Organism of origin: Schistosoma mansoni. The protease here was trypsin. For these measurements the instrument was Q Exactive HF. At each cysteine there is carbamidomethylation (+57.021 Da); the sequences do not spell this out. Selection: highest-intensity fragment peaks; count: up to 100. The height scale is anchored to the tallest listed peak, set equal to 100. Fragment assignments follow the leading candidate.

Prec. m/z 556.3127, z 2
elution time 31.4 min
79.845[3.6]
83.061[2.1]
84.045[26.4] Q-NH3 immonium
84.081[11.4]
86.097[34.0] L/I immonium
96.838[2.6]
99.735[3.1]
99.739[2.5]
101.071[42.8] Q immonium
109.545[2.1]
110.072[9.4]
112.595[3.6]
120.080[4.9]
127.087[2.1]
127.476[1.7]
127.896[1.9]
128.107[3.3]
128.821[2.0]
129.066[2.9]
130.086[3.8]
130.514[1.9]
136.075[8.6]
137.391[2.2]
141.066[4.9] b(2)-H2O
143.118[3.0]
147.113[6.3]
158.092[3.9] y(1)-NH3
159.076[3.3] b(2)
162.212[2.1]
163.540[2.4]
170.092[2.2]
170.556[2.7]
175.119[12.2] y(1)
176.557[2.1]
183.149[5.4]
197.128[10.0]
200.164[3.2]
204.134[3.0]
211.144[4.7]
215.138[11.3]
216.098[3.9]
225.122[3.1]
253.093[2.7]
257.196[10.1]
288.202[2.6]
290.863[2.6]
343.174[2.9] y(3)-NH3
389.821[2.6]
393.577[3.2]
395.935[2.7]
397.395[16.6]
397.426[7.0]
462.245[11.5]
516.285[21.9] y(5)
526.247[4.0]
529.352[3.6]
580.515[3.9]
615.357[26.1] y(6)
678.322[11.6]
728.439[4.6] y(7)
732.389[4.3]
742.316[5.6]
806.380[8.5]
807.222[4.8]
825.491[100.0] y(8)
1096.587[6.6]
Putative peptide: ASQPLVGVQGR - very strong
Modifications: none; Monoisotopic mass: 1110.6146 Da; Explained intensity: 53%; Protein: Phosphatidylinositol-3-phosphatase (A0A3Q0KII4); Organism: Schistosoma mansoni; Precursor neutral mass: 1110.611 Da; Residues the ladder does not order: A1-S2, G7-G10